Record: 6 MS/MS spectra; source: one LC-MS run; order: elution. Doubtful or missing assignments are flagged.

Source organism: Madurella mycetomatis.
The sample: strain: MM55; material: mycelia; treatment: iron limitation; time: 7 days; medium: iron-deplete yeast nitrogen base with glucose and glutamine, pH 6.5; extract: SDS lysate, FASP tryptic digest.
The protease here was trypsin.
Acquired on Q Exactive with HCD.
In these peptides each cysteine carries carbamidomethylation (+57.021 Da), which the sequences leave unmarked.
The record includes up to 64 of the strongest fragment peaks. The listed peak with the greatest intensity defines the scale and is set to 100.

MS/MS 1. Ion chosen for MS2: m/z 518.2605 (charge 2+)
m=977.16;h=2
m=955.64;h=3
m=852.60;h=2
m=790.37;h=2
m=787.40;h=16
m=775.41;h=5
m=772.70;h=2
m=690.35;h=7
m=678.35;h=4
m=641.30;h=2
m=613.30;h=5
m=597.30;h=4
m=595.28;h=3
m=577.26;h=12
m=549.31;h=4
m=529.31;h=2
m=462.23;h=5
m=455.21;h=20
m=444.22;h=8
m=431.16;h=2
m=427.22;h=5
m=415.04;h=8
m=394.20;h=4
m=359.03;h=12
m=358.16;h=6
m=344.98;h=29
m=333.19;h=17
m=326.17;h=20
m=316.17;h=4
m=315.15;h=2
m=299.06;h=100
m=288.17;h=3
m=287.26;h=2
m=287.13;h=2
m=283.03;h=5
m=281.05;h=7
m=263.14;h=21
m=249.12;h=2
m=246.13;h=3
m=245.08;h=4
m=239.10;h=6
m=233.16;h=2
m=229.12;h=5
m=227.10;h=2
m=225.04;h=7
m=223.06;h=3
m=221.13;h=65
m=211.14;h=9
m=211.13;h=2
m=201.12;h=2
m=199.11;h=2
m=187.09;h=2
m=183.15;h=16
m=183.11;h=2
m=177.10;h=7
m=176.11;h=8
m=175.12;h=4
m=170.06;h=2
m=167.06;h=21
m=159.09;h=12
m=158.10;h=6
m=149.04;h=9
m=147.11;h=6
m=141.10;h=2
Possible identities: {"TFPLDEWK": 0.99}
Mods: none; Neutral mass: 1034.506 Da; Order not shown by the fragments: T1-F2
Annotated peaks: y1 147.11; immonium W 159.09; a2 221.13; b2 249.12; y2-NH3 316.17; internal PLD 326.17; y2 333.19; internal LDE 358.16; y6^2 394.20; internal DEW 431.16; y3-H2O 444.22; internal PLDE 455.21; y3 462.23; y4 577.26; y5 690.35; y6 787.40

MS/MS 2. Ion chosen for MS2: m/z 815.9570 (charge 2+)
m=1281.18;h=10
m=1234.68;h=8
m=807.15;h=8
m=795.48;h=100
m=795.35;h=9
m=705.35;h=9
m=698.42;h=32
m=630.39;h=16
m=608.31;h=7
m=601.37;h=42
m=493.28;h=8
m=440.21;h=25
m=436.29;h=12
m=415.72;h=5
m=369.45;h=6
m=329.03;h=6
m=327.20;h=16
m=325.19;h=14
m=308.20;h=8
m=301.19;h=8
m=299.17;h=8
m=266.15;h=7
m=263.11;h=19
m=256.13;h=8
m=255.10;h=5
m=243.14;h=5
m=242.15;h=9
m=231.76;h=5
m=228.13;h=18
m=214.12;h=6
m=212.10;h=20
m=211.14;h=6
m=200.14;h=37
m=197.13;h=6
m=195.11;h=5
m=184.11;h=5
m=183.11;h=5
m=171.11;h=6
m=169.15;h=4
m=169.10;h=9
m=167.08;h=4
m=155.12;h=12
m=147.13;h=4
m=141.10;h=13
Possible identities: {"NLPAPNLDPPPPLKF isolated at M+1": 0.99}
Mods: none; Neutral mass: 1629.899 Da (M+1 peak); Order not shown by the fragments: N1-L2, N6-D8, P11-F15
Annotated peaks: internal PA-CO 141.10; internal PA 169.10; internal PN-CO 184.11; internal PP 195.11; a2 200.14; internal LP 211.14; internal PN 212.10; b2 228.13; internal PPL 308.20; b3 325.19; internal PPLK 436.29; internal PNLD 440.21; b5 493.28; y5 601.37; y6 698.42; y7 795.48; y11 1234.68

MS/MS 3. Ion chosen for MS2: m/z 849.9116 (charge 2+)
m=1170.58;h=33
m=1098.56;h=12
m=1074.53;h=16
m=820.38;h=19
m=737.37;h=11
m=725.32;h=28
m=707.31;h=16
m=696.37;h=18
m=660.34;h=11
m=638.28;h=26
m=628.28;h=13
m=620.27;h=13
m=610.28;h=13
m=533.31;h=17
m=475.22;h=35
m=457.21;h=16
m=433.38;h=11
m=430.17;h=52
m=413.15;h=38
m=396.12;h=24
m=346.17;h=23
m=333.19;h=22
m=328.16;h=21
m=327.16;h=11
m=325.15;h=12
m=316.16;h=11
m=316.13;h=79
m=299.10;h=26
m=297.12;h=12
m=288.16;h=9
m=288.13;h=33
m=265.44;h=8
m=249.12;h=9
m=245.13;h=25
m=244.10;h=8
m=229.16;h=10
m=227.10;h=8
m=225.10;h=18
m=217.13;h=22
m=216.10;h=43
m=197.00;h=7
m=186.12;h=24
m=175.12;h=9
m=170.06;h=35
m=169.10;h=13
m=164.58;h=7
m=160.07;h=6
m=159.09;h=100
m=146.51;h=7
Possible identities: {"WENVPFTEYSIWK": 0.99}
Mods: none; Neutral mass: 1697.809 Da; Order not shown by the fragments: W1-E2, P5-E8, S10-I11, W12-K13
Annotated peaks: immonium W 159.09; a2 288.13; b2 316.13; internal PFT-H2O 328.16; y2 333.19; internal PFT 346.17; b3-NH3 413.15; b3 430.17; internal PFTE 475.22; y4 533.31; internal PFTEY 638.28; y5 696.37; internal PFTEYS 725.32; y9 1170.58

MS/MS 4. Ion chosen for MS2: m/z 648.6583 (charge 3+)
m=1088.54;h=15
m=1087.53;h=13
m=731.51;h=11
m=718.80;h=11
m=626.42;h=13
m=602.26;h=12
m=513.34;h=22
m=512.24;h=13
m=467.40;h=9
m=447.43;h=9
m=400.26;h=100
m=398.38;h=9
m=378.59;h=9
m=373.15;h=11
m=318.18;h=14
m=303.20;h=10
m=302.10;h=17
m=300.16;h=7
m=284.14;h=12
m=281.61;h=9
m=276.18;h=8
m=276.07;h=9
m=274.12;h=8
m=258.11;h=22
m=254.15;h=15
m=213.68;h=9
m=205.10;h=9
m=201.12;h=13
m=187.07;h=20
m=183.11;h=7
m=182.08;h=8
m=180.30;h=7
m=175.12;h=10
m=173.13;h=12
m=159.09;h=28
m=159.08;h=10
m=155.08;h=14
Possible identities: {"AADADWLIGEDCLLPGVK isolated at M+1": 0.90}
Mods: only the fixed ones; Neutral mass: 1942.953 Da (M+1 peak); Order not shown by the fragments: A1-D3, A4-I8, G9-C12, G16-K18
Annotated peaks: immonium W 159.09; internal PGV 254.15; b3 258.11; internal DAD 302.10; y3 303.20; y4 400.26; y5 513.34; y6 626.42; y10 1087.53; y10 iso1 1088.54

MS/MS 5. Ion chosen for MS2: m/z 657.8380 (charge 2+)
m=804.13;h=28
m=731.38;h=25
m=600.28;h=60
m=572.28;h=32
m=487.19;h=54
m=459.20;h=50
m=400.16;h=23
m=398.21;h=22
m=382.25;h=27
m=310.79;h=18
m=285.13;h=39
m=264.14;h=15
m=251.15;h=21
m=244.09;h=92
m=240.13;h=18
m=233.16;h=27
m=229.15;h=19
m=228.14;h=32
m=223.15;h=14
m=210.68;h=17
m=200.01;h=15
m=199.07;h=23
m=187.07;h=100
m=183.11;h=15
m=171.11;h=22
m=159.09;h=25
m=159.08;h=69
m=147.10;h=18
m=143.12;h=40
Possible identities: {"DAGLNISDFHLL": 0.65}
Neutral mass: 1313.661 Da
Annotated peaks: a2 159.08; b2 187.07; b3 244.09; y3 382.25; internal DFH 400.16; internal SDFH 487.19; y6 731.38

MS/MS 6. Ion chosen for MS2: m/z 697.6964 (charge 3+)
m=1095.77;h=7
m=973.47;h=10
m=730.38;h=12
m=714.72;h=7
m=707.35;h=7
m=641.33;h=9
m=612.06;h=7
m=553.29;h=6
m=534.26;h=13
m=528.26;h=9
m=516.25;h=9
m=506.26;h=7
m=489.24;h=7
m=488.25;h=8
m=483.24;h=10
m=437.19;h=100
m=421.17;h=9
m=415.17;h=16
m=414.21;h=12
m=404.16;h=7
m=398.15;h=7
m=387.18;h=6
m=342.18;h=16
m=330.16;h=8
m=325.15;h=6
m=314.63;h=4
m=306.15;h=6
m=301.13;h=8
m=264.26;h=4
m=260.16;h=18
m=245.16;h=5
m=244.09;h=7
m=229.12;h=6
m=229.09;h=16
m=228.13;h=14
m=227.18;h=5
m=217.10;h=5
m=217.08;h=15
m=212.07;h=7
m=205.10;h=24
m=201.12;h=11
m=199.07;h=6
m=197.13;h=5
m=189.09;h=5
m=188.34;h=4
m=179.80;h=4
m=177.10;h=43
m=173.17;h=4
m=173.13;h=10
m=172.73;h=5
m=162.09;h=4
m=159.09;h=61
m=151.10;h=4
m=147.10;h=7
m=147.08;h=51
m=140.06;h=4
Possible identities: {"GFTDLLTDAGLTVLNNWLQ": 0.90}
Mods: none; Neutral mass: 2090.067 Da; Order not shown by the fragments: G1-F2, L6-W17
Annotated peaks: y1 147.08; immonium W 159.09; a2 177.10; b2 205.10; internal DAG 244.09; y2 260.16; b3 306.15; internal TDL 330.16; internal LNN 342.18; internal NWL 414.21; internal NNW 415.17; b4 421.17; a5 506.26; b5-H2O 516.25; internal LNNW 528.26; b5 534.26; b7-H2O 730.38; b10-H2O 973.47